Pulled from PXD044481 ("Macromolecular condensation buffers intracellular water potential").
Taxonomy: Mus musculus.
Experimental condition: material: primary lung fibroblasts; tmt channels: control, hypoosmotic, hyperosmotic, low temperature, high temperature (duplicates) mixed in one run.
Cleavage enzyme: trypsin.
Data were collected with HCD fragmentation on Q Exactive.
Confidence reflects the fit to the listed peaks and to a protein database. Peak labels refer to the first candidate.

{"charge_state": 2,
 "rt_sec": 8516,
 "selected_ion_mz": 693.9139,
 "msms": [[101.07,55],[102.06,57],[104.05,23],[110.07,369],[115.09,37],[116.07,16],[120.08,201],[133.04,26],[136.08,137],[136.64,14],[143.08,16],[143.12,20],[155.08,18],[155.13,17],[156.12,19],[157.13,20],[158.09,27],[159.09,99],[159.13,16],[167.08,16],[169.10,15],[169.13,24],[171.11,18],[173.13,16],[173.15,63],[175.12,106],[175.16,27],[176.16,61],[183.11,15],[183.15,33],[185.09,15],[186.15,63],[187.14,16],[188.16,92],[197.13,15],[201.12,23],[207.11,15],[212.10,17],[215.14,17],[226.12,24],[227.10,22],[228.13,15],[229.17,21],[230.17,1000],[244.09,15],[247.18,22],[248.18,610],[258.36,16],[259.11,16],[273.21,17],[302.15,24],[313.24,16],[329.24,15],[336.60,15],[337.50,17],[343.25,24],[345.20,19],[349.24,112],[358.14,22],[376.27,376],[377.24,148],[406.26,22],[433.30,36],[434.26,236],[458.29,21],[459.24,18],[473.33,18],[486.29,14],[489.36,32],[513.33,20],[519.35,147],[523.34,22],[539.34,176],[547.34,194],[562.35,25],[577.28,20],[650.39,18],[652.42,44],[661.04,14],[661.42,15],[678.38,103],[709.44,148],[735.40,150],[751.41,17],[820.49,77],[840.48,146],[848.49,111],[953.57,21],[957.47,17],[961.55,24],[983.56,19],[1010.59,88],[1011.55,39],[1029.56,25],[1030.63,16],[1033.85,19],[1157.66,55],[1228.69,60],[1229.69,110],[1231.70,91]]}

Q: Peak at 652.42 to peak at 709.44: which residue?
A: That is a gap of 57.02, so it matches glycine (G) (residue mass 57.02).

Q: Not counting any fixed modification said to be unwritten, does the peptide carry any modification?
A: Affirmative: a TMT 6/10/11-plex tag on the N-terminus and a TMT 6/10/11-plex tag on K8.

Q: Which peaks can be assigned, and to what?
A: 230.17: whole tag | 376.27: y1 | 434.26: b2 | 120.08: Imm-F | 547.34: b3 | 539.34: y2 | 735.40: b5 | 377.24: b1 | 709.44: y4 | 519.35: a3 | 840.48: y5 | 136.08: Imm-Y | 349.24: a1 | 848.49: b6 | 678.38: b4 | 1010.59: y7 | 820.49: a6 | 652.42: y3 | 1011.55: b7 | 302.15: internal-GIM | 104.05: Imm-M | 406.26: a2 | 953.57: y6 | 983.56: a7 | 650.39: a4

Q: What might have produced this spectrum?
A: {"[TMT6plex]-FGIMGLYK[TMT6plex]": 0.99}

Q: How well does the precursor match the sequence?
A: m/z calculated: 693.9146. Resulting error: -1.0 ppm.

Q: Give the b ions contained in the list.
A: b1, b2, b3, b4, b5, b6 and b7.